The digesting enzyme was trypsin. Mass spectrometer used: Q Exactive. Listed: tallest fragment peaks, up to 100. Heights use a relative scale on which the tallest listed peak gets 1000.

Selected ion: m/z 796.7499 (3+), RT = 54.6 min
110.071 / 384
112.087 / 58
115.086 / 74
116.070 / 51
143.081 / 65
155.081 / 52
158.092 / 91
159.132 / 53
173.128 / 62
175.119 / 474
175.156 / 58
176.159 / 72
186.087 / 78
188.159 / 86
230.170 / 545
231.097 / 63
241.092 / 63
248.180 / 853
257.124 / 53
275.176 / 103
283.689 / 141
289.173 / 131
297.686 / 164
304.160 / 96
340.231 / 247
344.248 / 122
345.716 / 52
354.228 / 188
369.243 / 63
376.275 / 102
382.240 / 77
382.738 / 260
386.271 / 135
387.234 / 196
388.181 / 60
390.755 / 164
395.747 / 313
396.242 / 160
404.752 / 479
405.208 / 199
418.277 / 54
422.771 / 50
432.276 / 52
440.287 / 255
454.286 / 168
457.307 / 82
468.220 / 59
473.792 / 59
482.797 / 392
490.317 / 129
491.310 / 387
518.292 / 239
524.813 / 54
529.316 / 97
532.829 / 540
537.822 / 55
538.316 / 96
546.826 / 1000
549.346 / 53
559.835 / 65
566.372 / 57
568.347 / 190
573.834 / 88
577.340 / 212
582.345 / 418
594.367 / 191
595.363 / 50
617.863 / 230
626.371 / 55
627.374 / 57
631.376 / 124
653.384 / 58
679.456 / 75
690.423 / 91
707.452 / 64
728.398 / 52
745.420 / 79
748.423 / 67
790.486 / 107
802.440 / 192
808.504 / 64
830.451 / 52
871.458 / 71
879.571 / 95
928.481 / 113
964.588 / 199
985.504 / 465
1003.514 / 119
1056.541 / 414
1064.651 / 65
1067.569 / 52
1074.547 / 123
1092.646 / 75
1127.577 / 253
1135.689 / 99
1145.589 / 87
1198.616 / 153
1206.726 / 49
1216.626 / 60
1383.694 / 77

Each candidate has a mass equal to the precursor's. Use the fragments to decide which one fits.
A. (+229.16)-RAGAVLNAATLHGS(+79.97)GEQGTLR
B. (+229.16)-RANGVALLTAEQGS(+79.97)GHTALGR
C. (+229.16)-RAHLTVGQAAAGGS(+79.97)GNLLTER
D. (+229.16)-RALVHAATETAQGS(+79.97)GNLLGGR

C
Count of matched b and y ions: 3 for A, 3 for B, 23 for C and 3 for D.

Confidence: almost certain
Labelled peaks: H immonium = 110.071, R-NH3 immonium = 112.087, internal-AA-CO = 115.086, internal-AA = 143.081, y1-NH3 = 158.092, y1 = 175.119, internal-GQ = 186.087, intact tag = 230.170, internal-TE = 231.097, internal-GQA = 257.124, b3-NH3^2 = 289.173, b3^2 = 297.686, y2 = 304.160, b4-NH3^2 = 345.716, b4^2 = 354.228, b1 = 386.271, y3-NH3 = 388.181, b5-H2O^2 = 395.747, b5-NH3^2 = 396.242, b5^2 = 404.752, y3 = 405.208, b6^2 = 454.286, b2 = 457.307, b7-H2O^2 = 473.792, b7^2 = 482.797, y4 = 518.292, b8-H2O^2 = 537.822, b8-NH3^2 = 538.316, b8^2 = 546.826, a3 = 566.372, b9-NH3^2 = 573.834, b3-NH3 = 577.340, b9^2 = 582.345, b3 = 594.367, b10^2 = 617.863, y5 = 631.376, b11^2 = 653.384, a4 = 679.456, b4-NH3 = 690.423, b4 = 707.452, y6-NH3 = 728.398, y6 = 745.420, b5-H2O = 790.486, y7 = 802.440, b5 = 808.504, b16-H3PO4^2 = 830.451, y8-H3PO4 = 871.458, y9-H3PO4 = 928.481, b7 = 964.588, y10-H3PO4 = 985.504, y11-H3PO4 = 1056.541, a8 = 1064.651, b8 = 1092.646, y12-H3PO4 = 1127.577, y13-H3PO4 = 1198.616, y15-H3PO4 = 1383.694